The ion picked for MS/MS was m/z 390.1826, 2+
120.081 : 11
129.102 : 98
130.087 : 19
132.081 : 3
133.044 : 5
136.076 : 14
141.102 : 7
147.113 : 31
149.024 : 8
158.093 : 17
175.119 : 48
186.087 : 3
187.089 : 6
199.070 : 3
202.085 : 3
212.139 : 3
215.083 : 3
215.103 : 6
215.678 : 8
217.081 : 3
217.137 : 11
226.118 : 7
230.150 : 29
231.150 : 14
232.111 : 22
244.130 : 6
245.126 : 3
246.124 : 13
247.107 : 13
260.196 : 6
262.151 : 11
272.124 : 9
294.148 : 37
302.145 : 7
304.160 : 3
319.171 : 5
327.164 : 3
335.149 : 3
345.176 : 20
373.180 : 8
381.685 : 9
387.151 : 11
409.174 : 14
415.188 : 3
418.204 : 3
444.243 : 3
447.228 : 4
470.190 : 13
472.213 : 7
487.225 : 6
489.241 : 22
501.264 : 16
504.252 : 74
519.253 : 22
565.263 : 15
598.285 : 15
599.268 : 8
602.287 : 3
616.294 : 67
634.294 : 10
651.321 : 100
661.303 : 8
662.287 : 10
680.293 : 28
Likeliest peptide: VN(deam)GVDM(ox)K
Confidence in the match: secure
Next best: -
Modified residues: deamidation on N2 and oxidation on M6
Molecular formula: C31H54N8O13S
Precursor mass error: -3.2 ppm
Bond coverage: 6 of 6
Protein: Mucin-2 (Fcgbpl1, E9PVG8)
Organism: Mus musculus
Stretches of unproven order: none
Marked peaks: 147.113 is y1, 294.148 is y2, 409.174 is y3, 565.263 is y5, 680.293 is y6, 215.103 is b2, 272.124 is b3, 129.102 is y1-H2O, 130.087 is y1-NH3, 230.150 is y2-CH4SO, 345.176 is y3-CH4SO, 444.243 is y4-CH4SO, 501.264 is y5-CH4SO, 616.294 is y6-CH4SO, 662.287 is y6-H2O, 244.130 is a3

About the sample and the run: Material from Mus musculus was analysed. Sample conditions: material: prostate; treatment: untreated; time: 8 weeks. Enzyme: trypsin. Spectra were recorded on Q Exactive using HCD fragmentation.